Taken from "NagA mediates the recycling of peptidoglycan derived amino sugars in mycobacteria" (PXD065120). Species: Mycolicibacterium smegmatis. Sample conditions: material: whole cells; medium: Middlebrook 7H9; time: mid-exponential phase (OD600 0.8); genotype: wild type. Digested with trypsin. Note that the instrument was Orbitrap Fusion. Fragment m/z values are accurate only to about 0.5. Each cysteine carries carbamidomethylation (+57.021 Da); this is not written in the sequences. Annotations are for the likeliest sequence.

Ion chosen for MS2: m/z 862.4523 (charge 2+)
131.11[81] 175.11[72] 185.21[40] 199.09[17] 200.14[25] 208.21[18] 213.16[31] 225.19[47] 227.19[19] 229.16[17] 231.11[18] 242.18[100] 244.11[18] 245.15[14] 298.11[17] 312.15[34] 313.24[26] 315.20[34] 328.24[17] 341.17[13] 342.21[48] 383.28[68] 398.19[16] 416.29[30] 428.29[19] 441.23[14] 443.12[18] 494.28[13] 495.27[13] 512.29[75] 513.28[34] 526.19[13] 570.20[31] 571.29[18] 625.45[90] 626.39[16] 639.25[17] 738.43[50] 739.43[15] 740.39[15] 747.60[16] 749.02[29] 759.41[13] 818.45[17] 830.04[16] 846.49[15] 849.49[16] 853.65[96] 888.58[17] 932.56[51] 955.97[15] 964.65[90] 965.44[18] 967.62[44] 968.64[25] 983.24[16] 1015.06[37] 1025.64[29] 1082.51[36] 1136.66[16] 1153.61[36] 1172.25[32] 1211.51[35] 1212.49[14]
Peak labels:
- y_1, 175.11
- y_3, 416.29
- y_6, 759.41
- y_7, 888.58
- y_8, 1025.64
- y_9, 1153.61
- y_12++, 749.02
- y_3-H2O, 398.19
- y_9-NH3, 1136.66
- b_3-NH3, 312.15
- b_4-NH3, 441.23
- b_7-H2O, 818.45
- a_2, 200.14
- precursor-H2O++, 853.65
Proposed sequence: QVTEIQHELETLQR
How sure: 0.99
Modifications: none | Theoretical neutral mass: 1722.8901 Da | Matched intensity: 22% | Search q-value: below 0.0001 | Precursor neutral mass: 1722.890 Da | Order not shown by the fragments: Q1-V2, T3-I5, L9-T11, L12-Q13